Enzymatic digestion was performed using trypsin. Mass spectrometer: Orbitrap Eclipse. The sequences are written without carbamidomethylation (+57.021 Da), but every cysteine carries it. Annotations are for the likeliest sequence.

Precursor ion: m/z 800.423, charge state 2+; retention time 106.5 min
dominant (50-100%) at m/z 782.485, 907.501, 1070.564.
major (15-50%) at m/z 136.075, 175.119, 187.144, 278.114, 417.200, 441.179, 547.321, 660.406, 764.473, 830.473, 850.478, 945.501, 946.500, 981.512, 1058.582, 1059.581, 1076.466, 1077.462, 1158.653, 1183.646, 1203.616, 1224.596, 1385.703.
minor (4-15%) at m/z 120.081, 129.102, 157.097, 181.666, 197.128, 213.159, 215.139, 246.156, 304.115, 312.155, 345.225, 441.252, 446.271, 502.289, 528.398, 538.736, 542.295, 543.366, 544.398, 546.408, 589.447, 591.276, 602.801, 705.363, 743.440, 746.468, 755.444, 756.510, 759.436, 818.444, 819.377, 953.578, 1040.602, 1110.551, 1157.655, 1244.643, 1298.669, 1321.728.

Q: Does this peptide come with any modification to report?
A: Modified: yes (oxidation to kynurenine on W8).

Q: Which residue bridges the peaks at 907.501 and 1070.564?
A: The gap amounts to 163.063; the matching residue is tyrosine (Y) at residue mass 163.063.

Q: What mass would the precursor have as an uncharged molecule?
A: Taking the proton mass 1.00728 off the m/z and then multiplying by 2 gives 1598.831 Da.

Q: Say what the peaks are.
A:
175.12 → y1 +R
246.16 → y2 +A
345.23 → y3 +V
446.27 → y4 +T
547.32 → y5 +T
660.41 → y6 +L
850.48 → y7 +W[+3.9949]
907.50 → y8 +G
1070.56 → y9 +Y
1183.65 → y10 +L
1298.67 → y11 +D
1385.70 → y12 +S
215.14 → b2 +LT
417.20 → b4 +SD
197.13 → b2-H2O
187.14 → a2
304.12 → internal TSD
136.08 → immonium Y

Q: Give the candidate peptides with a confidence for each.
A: LTSDLYGW[+3.9949]LTTVAR [high, 90%]

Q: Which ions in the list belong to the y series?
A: y1, y2, y3, y4, y5, y6, y7, y8, y9, y10, y11 and y12.

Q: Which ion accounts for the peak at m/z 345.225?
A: The signal at m/z 345.225 is annotated y3: the last 3 residues (VAR), charge 1+.

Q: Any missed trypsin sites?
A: Missed sites: 0.

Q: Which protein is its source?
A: Conserved protein (Rv3369, O50398), residues 21 to 34.